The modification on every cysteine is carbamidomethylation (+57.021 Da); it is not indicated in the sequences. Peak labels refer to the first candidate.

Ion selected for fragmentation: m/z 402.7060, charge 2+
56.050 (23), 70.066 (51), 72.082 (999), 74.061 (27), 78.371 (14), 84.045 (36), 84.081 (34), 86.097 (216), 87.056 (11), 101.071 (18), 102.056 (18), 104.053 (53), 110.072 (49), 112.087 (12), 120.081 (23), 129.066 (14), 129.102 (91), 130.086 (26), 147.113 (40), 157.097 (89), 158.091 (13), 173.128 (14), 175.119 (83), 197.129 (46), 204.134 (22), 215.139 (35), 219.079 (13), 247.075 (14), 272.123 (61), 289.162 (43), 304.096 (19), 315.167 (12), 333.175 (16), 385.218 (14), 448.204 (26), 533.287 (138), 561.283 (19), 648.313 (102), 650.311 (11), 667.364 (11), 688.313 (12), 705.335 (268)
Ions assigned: y1 = 175.119, y2 = 289.162, y4 = 533.287, y5 = 648.313, y6 = 705.335, b2 = 157.097, b3 = 272.123, y1-17 = 158.091, y3-17 = 385.218, y6-17 = 688.313, a2 = 129.102, int DM-28 = 219.079, int DM = 247.075, int GDM = 304.096, immonium V = 72.082, immonium L/I = 86.097, immonium N = 87.056, immonium M = 104.053, immonium R-17 = 112.087
Sequence: VGDMINR (0.99)
Error: +1.8 ppm | Explained intensity: 79% | Observed mass: 803.397 Da

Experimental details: The proteins underwent trypsin digestion. How were the ions fragmented? By HCD.